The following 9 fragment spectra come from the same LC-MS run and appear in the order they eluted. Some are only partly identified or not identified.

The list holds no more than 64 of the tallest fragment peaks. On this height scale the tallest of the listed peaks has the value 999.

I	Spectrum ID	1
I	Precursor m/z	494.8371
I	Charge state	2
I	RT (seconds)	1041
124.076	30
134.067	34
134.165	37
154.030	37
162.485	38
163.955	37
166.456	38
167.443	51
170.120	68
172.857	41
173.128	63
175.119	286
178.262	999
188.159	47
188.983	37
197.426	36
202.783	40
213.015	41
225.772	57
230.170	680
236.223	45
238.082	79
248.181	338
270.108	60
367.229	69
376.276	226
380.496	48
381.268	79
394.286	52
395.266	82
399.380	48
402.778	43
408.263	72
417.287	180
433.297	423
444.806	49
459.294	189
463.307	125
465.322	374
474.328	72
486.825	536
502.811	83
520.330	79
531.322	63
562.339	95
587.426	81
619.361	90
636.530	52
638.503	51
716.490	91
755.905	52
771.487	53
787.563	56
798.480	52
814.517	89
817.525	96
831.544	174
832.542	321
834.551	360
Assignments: none made
Best match: no confident match

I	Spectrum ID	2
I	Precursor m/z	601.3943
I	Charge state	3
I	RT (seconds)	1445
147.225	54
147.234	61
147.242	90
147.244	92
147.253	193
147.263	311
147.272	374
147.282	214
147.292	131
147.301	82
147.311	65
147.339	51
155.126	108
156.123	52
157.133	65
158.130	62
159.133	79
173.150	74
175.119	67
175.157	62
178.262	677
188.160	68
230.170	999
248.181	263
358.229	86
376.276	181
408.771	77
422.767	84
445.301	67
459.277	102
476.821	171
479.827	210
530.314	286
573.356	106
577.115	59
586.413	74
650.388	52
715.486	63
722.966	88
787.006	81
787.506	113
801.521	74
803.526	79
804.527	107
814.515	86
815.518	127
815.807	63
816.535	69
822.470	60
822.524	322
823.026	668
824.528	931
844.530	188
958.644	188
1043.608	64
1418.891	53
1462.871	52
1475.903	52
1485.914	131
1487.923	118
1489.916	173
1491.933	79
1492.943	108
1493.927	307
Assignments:
376.276  y1
958.644  y4
479.827  y4 2+
358.229  b1
715.486  b2
844.530  b3
422.767  b3 2+
816.535  a3
230.170  cleaved tag
Best match: [+229.1629]-QK[+229.1629]EPQK[+229.1629]K[+229.1629] (leaning)

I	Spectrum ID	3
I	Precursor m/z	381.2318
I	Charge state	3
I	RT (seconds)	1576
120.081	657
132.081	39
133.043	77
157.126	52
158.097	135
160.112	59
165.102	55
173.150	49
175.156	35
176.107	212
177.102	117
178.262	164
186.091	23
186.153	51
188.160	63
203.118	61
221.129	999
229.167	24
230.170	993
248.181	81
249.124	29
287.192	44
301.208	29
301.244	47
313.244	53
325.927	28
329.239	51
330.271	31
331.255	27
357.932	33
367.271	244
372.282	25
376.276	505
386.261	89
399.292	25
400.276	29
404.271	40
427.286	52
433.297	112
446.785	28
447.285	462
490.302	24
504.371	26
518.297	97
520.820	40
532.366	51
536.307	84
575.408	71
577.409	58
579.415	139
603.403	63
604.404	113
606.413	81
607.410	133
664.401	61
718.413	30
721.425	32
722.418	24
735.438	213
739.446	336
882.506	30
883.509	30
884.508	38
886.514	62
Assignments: none made
Best match: not identified

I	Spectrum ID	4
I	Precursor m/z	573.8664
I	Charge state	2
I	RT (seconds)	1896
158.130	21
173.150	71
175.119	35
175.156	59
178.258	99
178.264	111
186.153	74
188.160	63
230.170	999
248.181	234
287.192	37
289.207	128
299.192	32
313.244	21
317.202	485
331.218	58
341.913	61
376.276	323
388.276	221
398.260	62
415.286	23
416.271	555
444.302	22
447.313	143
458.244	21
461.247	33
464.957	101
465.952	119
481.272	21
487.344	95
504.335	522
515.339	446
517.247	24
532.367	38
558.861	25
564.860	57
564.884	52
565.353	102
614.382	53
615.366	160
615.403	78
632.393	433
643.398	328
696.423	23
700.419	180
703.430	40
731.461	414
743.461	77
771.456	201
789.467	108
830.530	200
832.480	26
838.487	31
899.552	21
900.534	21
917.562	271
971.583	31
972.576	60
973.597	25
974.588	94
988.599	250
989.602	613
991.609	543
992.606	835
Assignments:
376.276  y1
447.313  y2
504.335  y3
632.393  y4
731.461  y5
830.530  y6
317.202  b1
416.271  b2
515.339  b3
643.398  b4
700.419  b5
771.456  b6
614.382  y4-H2O
615.366  y4-NH3
398.260  b2-H2O
289.207  a1
388.276  a2
487.344  a3
615.403  a4
743.461  a6
564.860  precursor-H2O 2+
565.353  precursor-NH3 2+
230.170  cleaved tag
Best match: [+229.1629]-SVVQGAK[+229.1629] (fairly confident)
Calculated mass: 1145.7174 Da | Precursor error: +0.7 ppm

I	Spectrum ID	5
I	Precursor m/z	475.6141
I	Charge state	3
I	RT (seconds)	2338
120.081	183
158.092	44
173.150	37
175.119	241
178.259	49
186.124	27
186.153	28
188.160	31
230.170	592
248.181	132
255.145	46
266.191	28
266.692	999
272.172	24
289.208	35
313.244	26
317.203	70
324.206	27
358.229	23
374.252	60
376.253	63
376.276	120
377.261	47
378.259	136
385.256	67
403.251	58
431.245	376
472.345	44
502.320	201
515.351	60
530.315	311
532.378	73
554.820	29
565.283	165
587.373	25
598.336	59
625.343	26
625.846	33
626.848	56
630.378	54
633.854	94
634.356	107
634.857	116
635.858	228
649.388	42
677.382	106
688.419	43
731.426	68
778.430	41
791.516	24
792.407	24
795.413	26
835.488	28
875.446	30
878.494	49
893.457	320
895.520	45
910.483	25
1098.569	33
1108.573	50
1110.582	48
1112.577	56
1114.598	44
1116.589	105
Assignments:
175.119  y1
532.378  y2
266.692  y2 2+
324.206  y3 2+
895.520  y5
554.820  y7 2+
317.203  b1
431.245  b2
530.315  b3
677.382  b4
778.430  b5
893.457  b6
158.092  y1-NH3
515.351  y2-NH3
630.378  y3-NH3
731.426  y4-NH3
878.494  y5-NH3
875.446  b6-H2O
289.208  a1
403.251  a2
502.320  a3
649.388  a4
120.081  imm. F
230.170  cleaved tag
Best match: [+229.1629]-SNVFTDK[+229.1629]R (fairly confident)
Calculated mass: 1423.8189 Da | Precursor error: +1.1 ppm

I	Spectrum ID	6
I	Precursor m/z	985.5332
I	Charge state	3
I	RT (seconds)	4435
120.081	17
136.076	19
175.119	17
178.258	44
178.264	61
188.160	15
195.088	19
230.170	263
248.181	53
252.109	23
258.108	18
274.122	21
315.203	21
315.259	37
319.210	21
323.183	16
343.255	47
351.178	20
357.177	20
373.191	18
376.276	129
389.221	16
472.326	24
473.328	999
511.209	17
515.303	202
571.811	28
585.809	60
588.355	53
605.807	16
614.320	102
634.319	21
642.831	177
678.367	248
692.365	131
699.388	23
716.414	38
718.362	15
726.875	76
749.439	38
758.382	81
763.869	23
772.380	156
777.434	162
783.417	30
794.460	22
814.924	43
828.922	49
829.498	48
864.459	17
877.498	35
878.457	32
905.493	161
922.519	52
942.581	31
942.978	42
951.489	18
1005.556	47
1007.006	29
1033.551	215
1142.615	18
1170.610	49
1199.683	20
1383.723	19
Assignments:
376.276  y1
473.328  y2
588.355  y3
716.414  y4
829.498  y5
942.581  y6
1199.683  y8
343.255  b1
515.303  b3
678.367  b4
777.434  b5
905.493  b6
1033.551  b7
1170.610  b8
585.809  b8 2+
614.320  b9 2+
642.831  b10 2+
1383.723  b11
692.365  b11 2+
772.380  b12 2+
828.922  b13 2+
878.457  b14 2+
942.978  b15 2+
1007.006  b16 2+
699.388  y4-NH3
605.807  b9-NH3 2+
634.319  b10-NH3 2+
763.869  b12-NH3 2+
315.259  a1
749.439  a5
877.498  a6
1005.556  a7
1142.615  a8
195.088  internal HG
252.109  internal HGG
258.108  internal EQ
274.122  internal C[+57.0215]L
351.178  internal HGGV
357.177  internal VEQ
373.191  internal VC[+57.0215]L
136.076  imm. Y
230.170  cleaved tag
Best match: [+229.1629]-IGDYVQQHGGVC[+57.0215]LVEQLLQDPK[+229.1629] (confident)
Calculated mass: 2953.5737 Da | Precursor error: +1.4 ppm

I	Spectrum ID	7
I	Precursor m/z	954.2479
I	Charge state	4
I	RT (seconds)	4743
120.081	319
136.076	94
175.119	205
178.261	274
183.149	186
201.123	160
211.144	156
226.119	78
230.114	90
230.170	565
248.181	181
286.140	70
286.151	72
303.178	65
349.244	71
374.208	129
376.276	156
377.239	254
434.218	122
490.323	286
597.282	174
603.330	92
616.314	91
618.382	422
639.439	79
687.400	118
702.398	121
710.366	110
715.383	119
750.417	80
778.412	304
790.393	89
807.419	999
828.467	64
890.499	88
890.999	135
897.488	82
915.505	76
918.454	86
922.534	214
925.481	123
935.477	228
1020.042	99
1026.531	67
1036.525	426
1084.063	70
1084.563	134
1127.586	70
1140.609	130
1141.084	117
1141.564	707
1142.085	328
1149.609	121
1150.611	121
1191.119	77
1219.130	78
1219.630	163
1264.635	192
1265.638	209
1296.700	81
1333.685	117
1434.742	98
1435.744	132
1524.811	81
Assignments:
175.119  y1
303.178  y2
434.218  y3
597.282  y4
710.366  y5
807.419  y6
935.477  y7
1036.525  y8
1149.609  y9
1264.635  y10
1434.742  y12
377.239  b1
490.323  b2
618.382  b3
778.412  b4
925.481  b5
1026.531  b6
1141.564  b7
890.499  b11 2+
1084.063  b14 2+
1141.084  b15 2+
1219.130  b17 2+
286.151  y2-NH3
790.393  y6-NH3
918.454  y7-NH3
1333.685  b9-H2O
349.244  a1
750.417  a4
897.488  a5
183.149  internal PL-CO
211.144  internal PL
226.119  internal QP
230.114  internal TQ
286.140  internal GID
374.208  internal PLY
639.439  internal PLAK[+229.1629]
120.081  imm. F
136.076  imm. Y
230.170  cleaved tag
890.999  b11 2+ isotope
1084.563  b14 2+ isotope
1150.611  y9 isotope
1219.630  b17 2+ isotope
1265.638  y10 isotope
1435.744  y12 isotope
Best match: [+229.1629]-FLQC[+57.0215]FTDPLAK[+229.1629]EEENVGIDITQPLYMQR (confident)
Calculated mass: 3812.9523 Da | Precursor error: +2.7 ppm

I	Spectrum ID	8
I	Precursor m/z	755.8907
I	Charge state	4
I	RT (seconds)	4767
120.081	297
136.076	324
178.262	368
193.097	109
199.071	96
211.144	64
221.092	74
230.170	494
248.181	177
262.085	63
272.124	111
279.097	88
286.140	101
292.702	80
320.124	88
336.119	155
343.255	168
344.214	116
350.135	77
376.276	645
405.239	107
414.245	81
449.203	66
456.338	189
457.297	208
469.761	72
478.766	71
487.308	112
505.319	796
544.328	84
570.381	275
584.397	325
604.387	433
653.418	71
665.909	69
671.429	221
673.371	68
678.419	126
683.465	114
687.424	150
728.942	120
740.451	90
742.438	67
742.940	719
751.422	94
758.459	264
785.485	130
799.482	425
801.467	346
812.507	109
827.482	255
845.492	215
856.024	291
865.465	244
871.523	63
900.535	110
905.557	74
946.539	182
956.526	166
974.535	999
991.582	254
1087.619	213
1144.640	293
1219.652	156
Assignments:
376.276  y1
505.319  y2
604.387  y3
751.422  y4
865.465  y5
343.255  b1
456.338  b2
584.397  b3
671.429  b4
758.459  b5
845.492  b6
974.535  b7
1087.619  b8
1144.640  b9
487.308  y2-H2O
687.424  y4-CH4SO
801.467  y5-CH4SO
900.535  y6-CH4SO
1219.652  y9-CH4SO
653.418  b4-H2O
740.451  b5-H2O
827.482  b6-H2O
956.526  b7-H2O
946.539  a7
193.097  internal GY-CO
221.092  internal GY
262.085  internal NM[+15.9949]
279.097  internal YD
286.140  internal LGD
320.124  internal GDF
336.119  internal GYD
350.135  internal YDA
449.203  internal IGYD
120.081  imm. F
136.076  imm. Y
230.170  cleaved tag
Best match: [+229.1629]-ILQSSSEIGYDAMLGDFVNM[+15.9949]VEK[+229.1629] (confident)
Calculated mass: 3019.5288 Da | Precursor error: +1.6 ppm

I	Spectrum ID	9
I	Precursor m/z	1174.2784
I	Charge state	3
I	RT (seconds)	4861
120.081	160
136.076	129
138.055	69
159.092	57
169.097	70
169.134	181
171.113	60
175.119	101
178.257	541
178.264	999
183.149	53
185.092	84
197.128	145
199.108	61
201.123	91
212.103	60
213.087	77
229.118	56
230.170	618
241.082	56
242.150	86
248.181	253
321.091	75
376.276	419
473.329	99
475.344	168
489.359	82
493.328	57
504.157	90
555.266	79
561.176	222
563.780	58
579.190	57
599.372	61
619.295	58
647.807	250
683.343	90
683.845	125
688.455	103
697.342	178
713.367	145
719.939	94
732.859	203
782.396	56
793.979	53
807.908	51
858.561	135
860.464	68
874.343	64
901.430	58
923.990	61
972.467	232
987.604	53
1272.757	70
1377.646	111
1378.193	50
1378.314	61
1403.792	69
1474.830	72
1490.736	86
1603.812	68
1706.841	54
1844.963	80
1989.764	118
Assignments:
175.119  y1
860.464  y8
1377.646  y13
1490.736  y14
1603.812  y15
1844.963  y18
713.367  b5
901.430  b7
972.467  b8
555.266  b9 2+
619.295  b10 2+
647.807  b11 2+
697.342  b12 2+
732.859  b13 2+
782.396  b14 2+
923.990  b17 2+
242.150  internal GIA
230.170  cleaved tag
Best match: [+229.1629]-EAPADMGAHQGVAVLGIALIAMGEEIGAEMALR (confident)
Calculated mass: 3519.8091 Da | Precursor error: +1.2 ppm

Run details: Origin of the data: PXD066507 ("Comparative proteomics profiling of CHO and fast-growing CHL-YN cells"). The sample is from Cricetulus griseus. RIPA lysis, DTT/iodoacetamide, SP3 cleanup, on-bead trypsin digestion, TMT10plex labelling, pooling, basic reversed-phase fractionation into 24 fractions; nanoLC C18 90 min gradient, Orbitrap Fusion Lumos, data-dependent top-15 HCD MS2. The sample: tmt channels: CHO-K1-IgG cells, CHL-YN-IgG cells, lung tissue (triplicates); fraction: 12. Proteins were digested with trypsin. Spectra were acquired by HCD fragmentation; the instrument was Orbitrap Fusion Lumos.